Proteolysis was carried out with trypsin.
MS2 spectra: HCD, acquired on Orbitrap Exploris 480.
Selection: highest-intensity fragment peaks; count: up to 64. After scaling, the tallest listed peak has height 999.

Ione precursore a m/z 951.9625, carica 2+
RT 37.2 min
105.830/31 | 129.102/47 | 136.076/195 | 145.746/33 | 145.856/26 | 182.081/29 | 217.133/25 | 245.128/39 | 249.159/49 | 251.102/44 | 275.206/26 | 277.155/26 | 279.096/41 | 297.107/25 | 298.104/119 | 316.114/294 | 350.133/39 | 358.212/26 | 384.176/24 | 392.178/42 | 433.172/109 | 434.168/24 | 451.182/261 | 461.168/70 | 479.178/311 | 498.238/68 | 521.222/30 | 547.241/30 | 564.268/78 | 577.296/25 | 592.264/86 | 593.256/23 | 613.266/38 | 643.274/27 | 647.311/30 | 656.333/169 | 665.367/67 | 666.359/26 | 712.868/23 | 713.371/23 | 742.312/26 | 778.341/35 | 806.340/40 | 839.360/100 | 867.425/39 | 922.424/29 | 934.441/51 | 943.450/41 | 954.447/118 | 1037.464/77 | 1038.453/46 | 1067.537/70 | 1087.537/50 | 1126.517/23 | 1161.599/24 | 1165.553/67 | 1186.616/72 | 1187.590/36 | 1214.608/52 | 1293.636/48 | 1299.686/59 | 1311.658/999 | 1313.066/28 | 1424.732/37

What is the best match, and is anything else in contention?
EADYIPFLSSDFQDKK
Assignment confidence: 0.99

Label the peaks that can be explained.
1311.658 -> y11, 479.178 -> b4, 316.114 -> b3, 451.182 -> a4, 136.076 -> Y immonium, 656.333 -> y11^2, 298.104 -> b3-H2O, 954.447 -> y8, 592.264 -> b5, 564.268 -> a5, 1067.537 -> y9, 461.168 -> b4-H2O, 665.367 -> y5, 1214.608 -> y10, 249.159 -> YI-CO internal, 1293.636 -> y11-H2O, 129.102 -> y1-H2O, 251.102 -> DY-CO internal, 943.450 -> prec-NH3^2, 279.096 -> DY internal, 350.133 -> ADY internal, 867.425 -> y7, 245.128 -> PF internal, 1424.732 -> y12, 275.206 -> y2, 358.212 -> IPF internal, 277.155 -> YI internal, 217.133 -> PF-CO internal, 713.371 -> y12^2 M+1, 712.868 -> y12^2

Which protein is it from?
Transcriptional regulator, AraC family (Celly_1546, F0R9N8, Cellulophaga lytica), residues 111 to 126.

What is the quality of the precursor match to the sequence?
We calculate m/z 951.9596, so the error is +3.0 ppm.